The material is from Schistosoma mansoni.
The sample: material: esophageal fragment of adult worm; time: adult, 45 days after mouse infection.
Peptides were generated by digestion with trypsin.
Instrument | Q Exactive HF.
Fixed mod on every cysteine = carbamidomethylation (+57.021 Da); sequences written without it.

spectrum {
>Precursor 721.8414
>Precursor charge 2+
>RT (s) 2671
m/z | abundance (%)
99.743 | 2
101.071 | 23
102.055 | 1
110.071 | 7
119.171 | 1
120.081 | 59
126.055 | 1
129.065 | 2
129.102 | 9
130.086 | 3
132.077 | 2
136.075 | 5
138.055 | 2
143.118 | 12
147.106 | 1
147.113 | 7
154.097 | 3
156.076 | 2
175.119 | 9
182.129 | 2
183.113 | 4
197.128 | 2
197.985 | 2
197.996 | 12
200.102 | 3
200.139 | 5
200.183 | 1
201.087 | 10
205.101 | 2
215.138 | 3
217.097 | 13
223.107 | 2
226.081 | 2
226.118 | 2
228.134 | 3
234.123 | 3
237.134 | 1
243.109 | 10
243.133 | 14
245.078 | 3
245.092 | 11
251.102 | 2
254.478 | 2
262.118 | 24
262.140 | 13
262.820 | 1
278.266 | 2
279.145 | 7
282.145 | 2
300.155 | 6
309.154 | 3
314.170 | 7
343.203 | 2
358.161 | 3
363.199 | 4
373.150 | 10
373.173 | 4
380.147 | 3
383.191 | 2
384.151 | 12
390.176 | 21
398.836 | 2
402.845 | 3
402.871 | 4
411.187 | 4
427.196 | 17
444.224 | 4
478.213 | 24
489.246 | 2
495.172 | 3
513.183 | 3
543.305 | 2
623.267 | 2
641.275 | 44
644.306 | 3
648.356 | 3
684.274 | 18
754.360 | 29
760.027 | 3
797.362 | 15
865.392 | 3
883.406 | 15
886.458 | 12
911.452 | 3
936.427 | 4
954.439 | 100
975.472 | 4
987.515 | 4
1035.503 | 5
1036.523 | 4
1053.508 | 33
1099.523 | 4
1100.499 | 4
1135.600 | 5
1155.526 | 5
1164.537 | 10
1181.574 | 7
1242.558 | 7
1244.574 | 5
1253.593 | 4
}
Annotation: 101.071 Q immonium; 102.055 E immonium; 120.081 F immonium; 129.102 y(1)-H2O; 130.086 y(1)-NH3; 136.075 Y immonium; 147.113 y(1); 200.139 QV-CO internal; 201.087 AE internal; 223.107 YS-CO internal; 228.134 QV internal; 234.123 a(2); 243.109 NQ internal; 245.078 ED internal; 245.092 b(2)-NH3; 251.102 YS internal; 262.118 b(2); 262.140 y(2); 282.145 VAE-H2O internal; 300.155 VAE internal; 314.170 AEI internal; 373.150 b(3)-NH3; 373.173 y(3)-H2O; 380.147 YSE internal; 390.176 b(3); 478.213 y(4); 489.246 b(4); 495.172 YSED internal; 623.267 y(5)-H2O; 641.275 y(5); 754.360 y(6); 865.392 y(7)-H2O; 883.406 y(7); 936.427 y(8)-H2O; 954.439 y(8); 1035.503 y(9)-H2O; 1053.508 y(9); 1181.574 y(10)
Peptide: FNQVAEIYSEDK
Posterior probability: 0.99
Other candidates: nothing close
PTMs: none | Molecular formula: C64H95N15O23 | Precursor mass error: -3.0 ppm | Explained intensity: 64% | Bonds covered: 9 of 11 | From protein: Peptidyl-prolyl cis-trans isomerase (G4V8N4) | Residues: 72-83 | Measured neutral mass: 1441.668 Da
Probable co-eluting peptide: IEDVTPIPTDSTR, 2+, precursor 722.37. Ions: 175.119 y(1); 243.133 b(2); 358.161 b(3); 363.199 y(3); 886.458 y(8); 987.515 y(9)